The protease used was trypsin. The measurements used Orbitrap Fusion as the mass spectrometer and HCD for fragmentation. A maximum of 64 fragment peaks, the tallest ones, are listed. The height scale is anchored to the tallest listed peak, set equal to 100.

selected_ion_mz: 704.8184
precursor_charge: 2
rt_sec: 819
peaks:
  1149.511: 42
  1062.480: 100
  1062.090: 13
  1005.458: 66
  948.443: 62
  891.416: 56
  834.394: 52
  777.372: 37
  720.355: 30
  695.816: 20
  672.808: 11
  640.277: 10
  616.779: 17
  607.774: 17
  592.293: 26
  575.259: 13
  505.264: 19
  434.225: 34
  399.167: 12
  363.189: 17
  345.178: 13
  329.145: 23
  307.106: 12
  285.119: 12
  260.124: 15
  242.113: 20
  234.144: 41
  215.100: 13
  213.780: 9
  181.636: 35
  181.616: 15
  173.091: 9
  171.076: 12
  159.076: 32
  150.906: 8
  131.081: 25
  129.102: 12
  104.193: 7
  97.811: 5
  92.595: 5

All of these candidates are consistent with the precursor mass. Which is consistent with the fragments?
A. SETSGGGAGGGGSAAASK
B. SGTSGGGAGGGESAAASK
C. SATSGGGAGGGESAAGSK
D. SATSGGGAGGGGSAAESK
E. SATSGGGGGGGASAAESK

Best fit: E

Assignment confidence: 99%
Ion assignments: 129.102 (y1-H2O) | 131.081 (a2) | 159.076 (b2) | 173.091 (int. AT) | 234.144 (y2) | 242.113 (b3-H2O) | 260.124 (b3) | 329.145 (b4-H2O) | 345.178 (y3-H2O) | 363.189 (y3) | 434.225 (y4) | 505.264 (y5) | 575.259 (y15²⁺) | 592.293 (y6) | 616.779 (y16-H2O²⁺) | 695.816 (parent-H2O²⁺) | 720.355 (y8) | 777.372 (y9) | 834.394 (y10) | 891.416 (y11) | 948.443 (y12) | 1005.458 (y13) | 1062.480 (y14) | 1149.511 (y15)